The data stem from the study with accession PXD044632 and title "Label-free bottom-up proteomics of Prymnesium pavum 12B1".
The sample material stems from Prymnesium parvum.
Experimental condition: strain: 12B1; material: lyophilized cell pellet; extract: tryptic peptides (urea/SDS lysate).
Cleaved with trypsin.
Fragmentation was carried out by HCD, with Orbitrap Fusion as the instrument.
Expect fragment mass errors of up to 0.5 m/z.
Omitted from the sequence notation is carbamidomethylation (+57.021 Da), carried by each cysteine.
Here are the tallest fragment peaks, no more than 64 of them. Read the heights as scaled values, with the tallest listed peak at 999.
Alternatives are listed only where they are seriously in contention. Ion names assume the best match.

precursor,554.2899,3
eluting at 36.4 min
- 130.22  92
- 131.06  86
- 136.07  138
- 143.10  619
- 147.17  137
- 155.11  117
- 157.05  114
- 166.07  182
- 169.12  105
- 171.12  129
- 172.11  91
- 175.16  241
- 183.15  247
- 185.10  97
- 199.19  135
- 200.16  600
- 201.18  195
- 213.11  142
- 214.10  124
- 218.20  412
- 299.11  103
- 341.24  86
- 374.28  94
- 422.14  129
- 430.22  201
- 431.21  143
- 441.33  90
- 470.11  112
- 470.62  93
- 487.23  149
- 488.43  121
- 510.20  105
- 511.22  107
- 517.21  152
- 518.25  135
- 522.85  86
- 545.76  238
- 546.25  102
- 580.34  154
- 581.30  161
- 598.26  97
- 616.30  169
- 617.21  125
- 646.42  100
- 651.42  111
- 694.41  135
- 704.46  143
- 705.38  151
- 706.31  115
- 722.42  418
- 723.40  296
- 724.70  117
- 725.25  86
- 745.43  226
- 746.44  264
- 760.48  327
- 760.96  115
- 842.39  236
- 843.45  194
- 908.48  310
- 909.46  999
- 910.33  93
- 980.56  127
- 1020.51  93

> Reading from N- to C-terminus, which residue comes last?
The residue is lysine (K).

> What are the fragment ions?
{"y1 +K": 147.17, "y2 +A": 218.20, "y4 +PD": 430.22, "y5 +S": 517.21, "y6 +E": 646.42, "y7 +V": 745.43, "y8 +P": 842.39, "y14^2": 724.70, "b2 +AA": 143.10, "b5 +AAR": 441.33, "b13^2": 616.30, "y2-18": 200.16, "b8 or b15^2": 722.42}

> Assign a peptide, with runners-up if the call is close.
AAAARPPSPPVESPDAK, secure

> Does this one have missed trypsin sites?
Count: 0.

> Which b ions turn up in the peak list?
b2, b5 and b13.

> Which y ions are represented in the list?
y1, y2, y4, y5, y6, y7, y8 and y14.

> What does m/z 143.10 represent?
m/z 143.10 is identified as b2, representing the first 2 residues (AA), charge 1+.